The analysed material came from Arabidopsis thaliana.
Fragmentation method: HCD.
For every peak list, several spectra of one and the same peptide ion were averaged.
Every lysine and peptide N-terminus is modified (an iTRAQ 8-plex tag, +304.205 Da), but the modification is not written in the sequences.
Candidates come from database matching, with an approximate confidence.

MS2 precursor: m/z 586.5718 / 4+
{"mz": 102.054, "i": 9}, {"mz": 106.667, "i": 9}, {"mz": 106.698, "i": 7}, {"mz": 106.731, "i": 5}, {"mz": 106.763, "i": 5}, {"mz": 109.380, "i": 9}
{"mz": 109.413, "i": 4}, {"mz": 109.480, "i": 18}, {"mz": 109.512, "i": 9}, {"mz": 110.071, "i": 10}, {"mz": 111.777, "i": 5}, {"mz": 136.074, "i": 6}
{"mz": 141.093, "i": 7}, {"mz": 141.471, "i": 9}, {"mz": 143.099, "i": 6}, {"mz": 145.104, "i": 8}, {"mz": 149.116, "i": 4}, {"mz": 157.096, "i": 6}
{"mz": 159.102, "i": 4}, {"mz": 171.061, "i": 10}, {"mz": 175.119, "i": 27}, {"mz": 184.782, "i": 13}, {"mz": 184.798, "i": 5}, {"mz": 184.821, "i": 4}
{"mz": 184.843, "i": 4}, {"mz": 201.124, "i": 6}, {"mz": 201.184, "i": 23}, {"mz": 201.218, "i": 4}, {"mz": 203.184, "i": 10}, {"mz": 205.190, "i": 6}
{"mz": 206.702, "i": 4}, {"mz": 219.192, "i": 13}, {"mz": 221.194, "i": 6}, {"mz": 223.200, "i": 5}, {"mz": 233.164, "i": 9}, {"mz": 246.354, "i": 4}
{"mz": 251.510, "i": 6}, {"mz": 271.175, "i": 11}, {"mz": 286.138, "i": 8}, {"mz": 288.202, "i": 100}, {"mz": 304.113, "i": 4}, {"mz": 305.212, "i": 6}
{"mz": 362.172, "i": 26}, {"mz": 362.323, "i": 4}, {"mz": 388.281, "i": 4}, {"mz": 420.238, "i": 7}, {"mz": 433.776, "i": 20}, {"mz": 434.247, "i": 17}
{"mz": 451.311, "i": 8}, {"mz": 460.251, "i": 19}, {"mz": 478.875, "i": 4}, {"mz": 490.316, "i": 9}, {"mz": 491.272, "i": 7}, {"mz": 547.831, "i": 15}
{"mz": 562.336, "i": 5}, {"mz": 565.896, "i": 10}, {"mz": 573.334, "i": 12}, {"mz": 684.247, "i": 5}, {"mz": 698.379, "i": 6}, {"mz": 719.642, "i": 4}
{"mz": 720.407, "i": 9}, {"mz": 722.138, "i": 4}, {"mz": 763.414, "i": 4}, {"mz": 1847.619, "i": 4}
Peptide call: EKIN[+0.9840]GEDEVFIGDIR [near certain, 99%]
Formula: C89[13C]14H167N25[15N]2O34
Monoisotopic mass: 2342.2579 Da
Protein's organism: Arabidopsis thaliana
Peak identities: [(102.054, "Imm-E"), (175.119, "y1"), (271.175, "y2-NH3"), (286.138, "int(IN[+0.9840]G)"), (288.202, "y2"), (305.212, "intact tag"), (433.776, "b2^2"), (434.247, "b1"), (460.251, "y4"), (490.316, "b3^2"), (547.831, "b4^2"), (573.334, "y5"), (698.379, "b7^2"), (720.407, "y6")]